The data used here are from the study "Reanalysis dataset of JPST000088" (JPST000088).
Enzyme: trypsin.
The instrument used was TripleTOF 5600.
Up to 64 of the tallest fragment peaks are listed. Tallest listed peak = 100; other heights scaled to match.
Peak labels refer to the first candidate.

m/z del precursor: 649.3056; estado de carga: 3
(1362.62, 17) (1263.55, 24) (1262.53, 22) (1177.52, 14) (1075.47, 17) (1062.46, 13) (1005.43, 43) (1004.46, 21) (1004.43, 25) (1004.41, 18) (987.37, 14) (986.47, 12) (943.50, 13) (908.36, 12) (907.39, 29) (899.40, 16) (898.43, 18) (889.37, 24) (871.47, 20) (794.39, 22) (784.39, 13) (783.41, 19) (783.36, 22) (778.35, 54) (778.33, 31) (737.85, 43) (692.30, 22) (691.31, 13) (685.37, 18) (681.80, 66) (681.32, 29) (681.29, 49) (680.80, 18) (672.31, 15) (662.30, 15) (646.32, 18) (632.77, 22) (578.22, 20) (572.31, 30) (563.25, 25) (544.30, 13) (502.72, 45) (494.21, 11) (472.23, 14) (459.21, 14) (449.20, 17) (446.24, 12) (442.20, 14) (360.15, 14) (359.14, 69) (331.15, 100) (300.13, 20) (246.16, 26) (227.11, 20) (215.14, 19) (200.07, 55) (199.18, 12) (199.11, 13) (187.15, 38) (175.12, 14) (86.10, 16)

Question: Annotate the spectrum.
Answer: {"449.20": "y3 +NC[Carbamidomethyl]R", "563.25": "y4 +N", "778.33": "y6 +SQ", "907.39": "y7 +E", "1004.43": "y8 +P", "502.72": "y8 2+", "1075.47": "y9 +A", "215.14": "b2 +TL", "459.21": "b4 +ED", "572.31": "b5 +I", "685.37": "b6 +L", "871.47": "b8 +AD", "889.37": "y7-H2O", "494.21": "y8-NH3 2+", "187.15": "a2", "544.30": "a5", "442.20": "int(PESQ)", "86.10": "imm(L/I)"}

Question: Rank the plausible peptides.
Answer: TLEDILADAPESQNNC[Carbamidomethyl]R
Assignment confidence: secure

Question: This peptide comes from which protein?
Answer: Stimulator of interferon genes protein (STING1, Q86WV6), residues 294 to 310.

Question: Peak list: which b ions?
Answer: b2, b4, b5, b6 and b8.

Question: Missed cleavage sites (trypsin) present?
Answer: Count: 0.

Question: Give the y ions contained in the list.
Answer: y3, y4, y6, y7, y8 and y9.